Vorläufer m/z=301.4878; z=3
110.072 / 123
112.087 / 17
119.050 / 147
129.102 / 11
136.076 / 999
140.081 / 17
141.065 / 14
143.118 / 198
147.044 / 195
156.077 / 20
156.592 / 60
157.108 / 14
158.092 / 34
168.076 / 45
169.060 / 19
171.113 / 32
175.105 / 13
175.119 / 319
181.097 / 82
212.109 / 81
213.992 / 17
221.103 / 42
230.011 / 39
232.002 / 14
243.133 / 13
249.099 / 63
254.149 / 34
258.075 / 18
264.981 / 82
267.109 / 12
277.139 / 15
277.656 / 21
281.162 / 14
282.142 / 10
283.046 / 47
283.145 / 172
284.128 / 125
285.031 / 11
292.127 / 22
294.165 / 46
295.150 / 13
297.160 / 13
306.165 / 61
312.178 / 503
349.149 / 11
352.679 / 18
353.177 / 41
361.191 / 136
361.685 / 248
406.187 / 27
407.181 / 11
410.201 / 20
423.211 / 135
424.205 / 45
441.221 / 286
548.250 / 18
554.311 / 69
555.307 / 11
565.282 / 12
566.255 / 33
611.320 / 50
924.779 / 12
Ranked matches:
  YQGLEHR | confident
Chemical formula: C39H59N13O12
Theoretical neutral mass: 901.4406 Da
Backbone bonds with an ion: 5 of 6
From protein: Tumor necrosis factor receptor superfamily member 13B (TNFRSF13B, O14836)
Location: 136-142
Stretches of unproven order: Y1-Q2
Marked peaks:
110.072 / 123 [H immonium]
112.087 / 17 [R-NH3 immonium]
119.050 / 147 [?]
129.102 / 11 [?]
136.076 / 999 [Y immonium]
140.081 / 17 [?]
141.065 / 14 [?]
143.118 / 198 [int. GL-CO]
147.044 / 195 [?]
156.077 / 20 [?]
156.592 / 60 [y2^2]
157.108 / 14 [y1-H2O]
158.092 / 34 [y1-NH3]
168.076 / 45 [?]
169.060 / 19 [?]
171.113 / 32 [int. GL]
175.105 / 13 [?]
175.119 / 319 [y1]
181.097 / 82 [?]
212.109 / 81 [y3-H2O^2]
213.992 / 17 [?]
221.103 / 42 [?]
230.011 / 39 [?]
232.002 / 14 [?]
243.133 / 13 [int. LE]
249.099 / 63 [int. EH-H2O]
254.149 / 34 [?]
258.075 / 18 [?]
264.981 / 82 [?]
267.109 / 12 [int. EH]
277.139 / 15 [?]
277.656 / 21 [y4^2]
281.162 / 14 [?]
282.142 / 10 [?]
283.046 / 47 [?]
283.145 / 172 [?]
284.128 / 125 [?]
285.031 / 11 [?]
292.127 / 22 [b2]
294.165 / 46 [y2-H2O]
295.150 / 13 [y2-NH3]
297.160 / 13 [y5-H2O^2]
306.165 / 61 [y5^2]
312.178 / 503 [y2]
349.149 / 11 [b3]
352.679 / 18 [?]
353.177 / 41 [?]
361.191 / 136 [y6-H2O^2]
361.685 / 248 [y6-NH3^2]
406.187 / 27 [?]
407.181 / 11 [?]
410.201 / 20 [?]
423.211 / 135 [y3-H2O]
424.205 / 45 [?]
441.221 / 286 [y3]
548.250 / 18 [?]
554.311 / 69 [y4]
555.307 / 11 [?]
565.282 / 12 [?]
566.255 / 33 [?]
611.320 / 50 [y5]
924.779 / 12 [?]

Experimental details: The sample was prepared from Homo sapiens. Cleavage enzyme: trypsin. The method of fragmentation was HCD.